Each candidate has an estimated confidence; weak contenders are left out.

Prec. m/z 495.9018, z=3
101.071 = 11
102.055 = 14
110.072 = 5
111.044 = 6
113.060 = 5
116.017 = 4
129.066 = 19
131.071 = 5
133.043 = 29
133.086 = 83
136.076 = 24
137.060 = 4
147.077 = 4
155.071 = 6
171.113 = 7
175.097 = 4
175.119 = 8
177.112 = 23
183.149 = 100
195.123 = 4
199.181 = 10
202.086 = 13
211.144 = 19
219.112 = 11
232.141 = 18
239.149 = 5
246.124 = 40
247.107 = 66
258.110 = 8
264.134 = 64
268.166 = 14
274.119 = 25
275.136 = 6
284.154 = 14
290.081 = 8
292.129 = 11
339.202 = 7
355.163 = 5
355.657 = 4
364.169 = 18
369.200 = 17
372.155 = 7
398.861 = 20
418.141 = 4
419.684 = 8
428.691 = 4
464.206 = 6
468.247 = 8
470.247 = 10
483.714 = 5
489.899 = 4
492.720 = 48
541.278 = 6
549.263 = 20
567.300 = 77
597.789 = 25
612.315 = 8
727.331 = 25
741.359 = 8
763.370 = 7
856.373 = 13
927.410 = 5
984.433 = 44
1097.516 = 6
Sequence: QYPIGAEC[Carbamidomethyl]PTHGR
Estimated probability: 99%
Other contenders: -
Monoisotopic mass: 1484.6830 Da
Cleavage: one end was not made by the enzyme
Fragment ions: 101.07 (a1), 102.06 (Imm-E), 110.07 (Imm-H), 129.07 (int(GA)), 133.04 (Imm-C(cam)), 136.08 (Imm-Y), 171.11 (int(IG)), 175.12 (y1), 183.15 (int(PI-CO)), 211.14 (int(PI)), 232.14 (y2), 258.11 (int(GAE)), 264.13 (a2), 268.17 (int(PIG)), 274.12 (b2-H2O), 284.15 (y5²⁺), 290.08 (int(EC[Carbamidomethyl])), 292.13 (b2), 339.20 (int(PIGA)), 355.16 (y6-H2O²⁺), 355.66 (y6-NH3²⁺), 364.17 (y6²⁺), 369.20 (y3), 372.16 (b3-NH3), 398.86 (y11³⁺), 418.14 (int(GAEC[Carbamidomethyl])), 419.68 (y7-H2O²⁺), 428.69 (y7²⁺), 464.21 (y8²⁺), 468.25 (int(PIGAE)), 470.25 (y4), 483.71 (y9-H2O²⁺), 489.90 (prec-H2O³⁺), 492.72 (y9²⁺), 541.28 (b5-H2O), 549.26 (y10²⁺), 567.30 (y5), 597.79 (y11²⁺), 612.32 (b6-H2O), 727.33 (y6), 741.36 (b7-H2O), 856.37 (y7), 927.41 (y8), 984.43 (y9), 1097.52 (y10)

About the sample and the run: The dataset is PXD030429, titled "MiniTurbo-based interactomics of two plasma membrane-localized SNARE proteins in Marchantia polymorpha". Biological source: Marchantia polymorpha. Digestion of the proteins employed trypsin. Instrument used: Q Exactive. Fragmentation used: HCD.